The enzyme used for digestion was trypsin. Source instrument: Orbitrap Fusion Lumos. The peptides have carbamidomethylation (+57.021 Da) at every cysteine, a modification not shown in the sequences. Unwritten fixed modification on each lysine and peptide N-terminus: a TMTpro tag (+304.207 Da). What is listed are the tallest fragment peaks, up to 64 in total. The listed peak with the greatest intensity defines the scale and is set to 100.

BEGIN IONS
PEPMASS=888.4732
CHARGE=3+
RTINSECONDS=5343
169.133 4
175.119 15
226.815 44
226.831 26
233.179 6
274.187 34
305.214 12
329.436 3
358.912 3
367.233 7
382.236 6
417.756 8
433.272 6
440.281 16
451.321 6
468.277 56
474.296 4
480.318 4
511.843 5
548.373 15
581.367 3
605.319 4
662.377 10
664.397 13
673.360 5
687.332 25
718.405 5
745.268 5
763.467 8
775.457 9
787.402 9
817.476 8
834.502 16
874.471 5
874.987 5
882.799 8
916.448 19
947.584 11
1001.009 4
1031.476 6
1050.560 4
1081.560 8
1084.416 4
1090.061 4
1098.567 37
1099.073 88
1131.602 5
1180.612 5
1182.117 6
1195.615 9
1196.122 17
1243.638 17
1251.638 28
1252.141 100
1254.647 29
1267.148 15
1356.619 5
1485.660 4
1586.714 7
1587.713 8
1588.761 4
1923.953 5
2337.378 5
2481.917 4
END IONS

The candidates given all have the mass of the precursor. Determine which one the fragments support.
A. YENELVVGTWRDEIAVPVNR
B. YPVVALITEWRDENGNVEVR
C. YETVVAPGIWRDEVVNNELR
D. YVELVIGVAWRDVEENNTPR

The answer is B. The number of matched b and y ions is 4 for A, 15 for B, 4 for C and 3 for D.

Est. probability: 0.99
Interpreted peaks: 1099.073 (y19 2+ 13C), 468.277 (b1), 1098.567 (y19 2+), 274.187 (y2), 687.332 (y11 2+), 916.448 (y8), 1196.122 (b18 2+ 13C), 834.502 (b5), 440.281 (a1), 175.119 (y1), 664.397 (b3), 305.214 (whole tag), 947.584 (b6), 787.402 (y7), 1195.615 (b18 2+), 1587.713 (y13-NH3 13C), 1081.560 (b16 2+), 882.799 (parent-NH3 3+), 763.467 (b4), 367.233 (int. PVVA), 1586.714 (y13-NH3), 1031.476 (y9), 1356.619 (y11-NH3), 673.360 (y6), 1485.660 (y12-NH3), 1090.061 (y19-NH3 2+), 480.318 (int. PVVAL)